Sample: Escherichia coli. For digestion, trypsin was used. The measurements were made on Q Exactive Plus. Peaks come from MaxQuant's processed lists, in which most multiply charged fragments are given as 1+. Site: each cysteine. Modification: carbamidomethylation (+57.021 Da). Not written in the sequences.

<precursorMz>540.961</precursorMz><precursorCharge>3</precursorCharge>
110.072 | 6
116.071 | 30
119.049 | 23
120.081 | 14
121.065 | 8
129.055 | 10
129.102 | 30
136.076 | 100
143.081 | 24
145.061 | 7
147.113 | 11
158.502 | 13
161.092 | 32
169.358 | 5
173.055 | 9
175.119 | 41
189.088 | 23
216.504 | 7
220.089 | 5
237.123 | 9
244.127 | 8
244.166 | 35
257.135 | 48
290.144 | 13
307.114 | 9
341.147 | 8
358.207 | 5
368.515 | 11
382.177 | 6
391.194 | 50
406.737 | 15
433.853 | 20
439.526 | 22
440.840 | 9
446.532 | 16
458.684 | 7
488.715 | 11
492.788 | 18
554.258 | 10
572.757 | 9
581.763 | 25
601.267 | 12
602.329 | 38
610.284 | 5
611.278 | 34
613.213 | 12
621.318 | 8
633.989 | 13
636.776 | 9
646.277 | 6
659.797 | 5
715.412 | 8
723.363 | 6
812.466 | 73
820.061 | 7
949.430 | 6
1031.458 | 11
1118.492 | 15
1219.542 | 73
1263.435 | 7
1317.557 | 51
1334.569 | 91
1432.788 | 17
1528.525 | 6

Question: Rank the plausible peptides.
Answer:
1) STYTDKLPLMINPK	0.99

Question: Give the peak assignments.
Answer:
| m/z | ion |
|---|---|
| 129.102 | y1-H2O |
| 136.076 | Imm-Y |
| 147.113 | y1 |
| 161.092 | a2 |
| 189.088 | b2 |
| 244.166 | y2 |
| 358.207 | y3 |
| 406.737 | y7^2+ |
| 602.329 | y5 |
| 715.412 | y6 |
| 812.466 | y7 |
| 1432.788 | y12 |

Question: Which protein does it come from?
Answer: DNA polymerase I (polA, P00582), residues 638 to 651.

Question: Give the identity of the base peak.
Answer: The peak at m/z 136.076 is Imm-Y: the immonium ion of tyrosine.

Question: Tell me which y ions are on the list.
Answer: y1, y2, y3, y5, y6, y7 and y12.

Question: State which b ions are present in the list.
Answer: b2.